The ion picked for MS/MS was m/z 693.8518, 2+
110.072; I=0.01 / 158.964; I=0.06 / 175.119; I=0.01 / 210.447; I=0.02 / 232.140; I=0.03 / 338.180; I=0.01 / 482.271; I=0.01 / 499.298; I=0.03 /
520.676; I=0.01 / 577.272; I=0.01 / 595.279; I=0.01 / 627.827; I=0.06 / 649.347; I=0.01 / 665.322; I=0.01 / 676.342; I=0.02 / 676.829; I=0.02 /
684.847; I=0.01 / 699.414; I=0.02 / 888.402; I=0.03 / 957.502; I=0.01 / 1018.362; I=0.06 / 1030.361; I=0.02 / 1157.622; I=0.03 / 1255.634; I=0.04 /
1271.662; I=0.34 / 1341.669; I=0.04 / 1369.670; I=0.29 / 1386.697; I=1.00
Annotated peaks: y4 499.298, y6 +TV 699.414, y8 +EE 957.502, y11 +GTR 1271.662, b8 888.402, b11^2+ +PIR 627.827, y4-NH3 482.271, prec-H2O^2+ 684.847, prec 1386.697
Putative peptide: N[+0.9840]GTREETVPIRN [0.85]
Molecular formula: C56H95N19O22 | Mass error: -0.6 ppm | Bond coverage: 5 of 11 | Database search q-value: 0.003 | Protein's organism: Nitrososphaera viennensis | Neutral mass: 1385.689 Da | Residues the ladder does not order: G2-R4, T7-V8, P9-R11

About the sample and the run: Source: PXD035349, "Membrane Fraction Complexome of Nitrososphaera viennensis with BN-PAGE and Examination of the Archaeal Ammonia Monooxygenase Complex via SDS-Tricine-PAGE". The sample derives from Nitrososphaera viennensis EN76. Sample conditions: strain: EN76; material: membrane fraction; medium: freshwater medium with ammonium chloride and pyruvate; setting: continuous bioreactor culture; extract: n-dodecyl-beta-D-maltoside solubilised membrane proteins, gel bands. Enzyme used for proteolysis: trypsin. The peptides were measured on Q Exactive HF. Note that fragments of known charge are reported as if singly charged.